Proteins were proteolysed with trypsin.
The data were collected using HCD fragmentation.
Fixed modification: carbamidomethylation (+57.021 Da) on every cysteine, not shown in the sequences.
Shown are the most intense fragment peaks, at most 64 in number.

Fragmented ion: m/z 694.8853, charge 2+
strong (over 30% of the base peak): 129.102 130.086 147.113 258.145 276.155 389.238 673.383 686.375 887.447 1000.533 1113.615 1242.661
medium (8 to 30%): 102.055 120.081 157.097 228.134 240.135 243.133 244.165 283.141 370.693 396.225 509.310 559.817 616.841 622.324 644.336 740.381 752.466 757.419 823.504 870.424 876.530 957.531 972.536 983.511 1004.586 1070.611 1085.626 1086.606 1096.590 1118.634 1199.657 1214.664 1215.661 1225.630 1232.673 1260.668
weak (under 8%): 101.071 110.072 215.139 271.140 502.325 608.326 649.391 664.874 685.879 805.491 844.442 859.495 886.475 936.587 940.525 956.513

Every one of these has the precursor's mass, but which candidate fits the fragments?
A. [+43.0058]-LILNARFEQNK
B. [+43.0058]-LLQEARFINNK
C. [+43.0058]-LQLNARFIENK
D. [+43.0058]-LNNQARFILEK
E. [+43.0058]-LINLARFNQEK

D

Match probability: 99%
Ion assignments: 147.113 = y1, 276.155 = y2, 389.238 = y3, 502.325 = y4, 649.391 = y5, 805.491 = y6, 876.530 = y7, 1004.586 = y8, 1118.634 = y9, 559.817 = y9++, 1232.673 = y10, 616.841 = y10++, 157.097 = b1, 271.140 = b2, 740.381 = b6, 370.693 = b6++, 887.447 = b7, 1000.533 = b8, 1113.615 = b9, 1242.661 = b10, 130.086 = y1-NH3, 258.145 = y2-H2O, 859.495 = y7-NH3, 1214.664 = y10-H2O, 608.326 = y10-NH3++, 870.424 = b7-NH3, 983.511 = b8-NH3, 1096.590 = b9-NH3, 1225.630 = b10-NH3, 129.102 = a1, 972.536 = a8, 1085.626 = a9, 685.879 = parent-H2O++, 686.375 = parent-NH3++, 215.139 = internal LE-CO, 243.133 = internal LE, 101.071 = immonium Q, 102.055 = immonium E, 120.081 = immonium F, 1215.661 = y10-H2O M+1